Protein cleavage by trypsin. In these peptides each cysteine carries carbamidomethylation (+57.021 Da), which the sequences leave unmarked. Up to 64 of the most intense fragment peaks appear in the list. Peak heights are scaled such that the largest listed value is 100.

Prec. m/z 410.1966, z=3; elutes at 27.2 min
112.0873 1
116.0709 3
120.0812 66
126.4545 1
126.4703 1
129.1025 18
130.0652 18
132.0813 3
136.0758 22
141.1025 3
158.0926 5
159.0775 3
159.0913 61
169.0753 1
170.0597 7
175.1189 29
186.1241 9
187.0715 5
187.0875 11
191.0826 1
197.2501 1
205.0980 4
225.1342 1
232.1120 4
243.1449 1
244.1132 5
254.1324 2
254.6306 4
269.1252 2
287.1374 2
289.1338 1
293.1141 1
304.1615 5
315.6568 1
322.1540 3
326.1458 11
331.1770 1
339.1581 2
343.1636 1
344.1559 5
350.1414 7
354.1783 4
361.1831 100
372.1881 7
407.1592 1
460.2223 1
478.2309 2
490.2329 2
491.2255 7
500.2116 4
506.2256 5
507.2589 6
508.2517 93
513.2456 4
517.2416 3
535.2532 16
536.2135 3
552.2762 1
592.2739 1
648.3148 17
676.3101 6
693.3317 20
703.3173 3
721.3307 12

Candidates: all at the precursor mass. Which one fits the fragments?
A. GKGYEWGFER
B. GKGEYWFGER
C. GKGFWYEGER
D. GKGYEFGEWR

B, GKGEYWFGER.

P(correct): 99%
Interpreted peaks: 361.1831 = y3, 508.2517 = y4, 120.0812 = immonium F, 159.0913 = immonium W, 175.1189 = y1, 136.0758 = immonium Y, 693.3317 = a6, 535.2532 = b5, 721.3307 = b6, 186.1241 = b2, 372.1881 = b4, 491.2255 = y4-17, 507.2589 = a5, 187.0715 = int(GE), 158.0926 = y1-17, 344.1559 = y3-17, 304.1615 = y2, 254.6306 = y4^2+, 205.0980 = int(FG), 354.1783 = b4-18, 536.2135 = int(GEYW), 159.0775 = int(GE-28), 517.2416 = b5-18, 703.3173 = b6-18, 478.2309 = int(KGEY), 287.1374 = y2-17, 339.1581 = y5-17^2+, 293.1141 = int(EY), 243.1449 = b3, 225.1342 = b3-18, 112.0873 = immonium R-17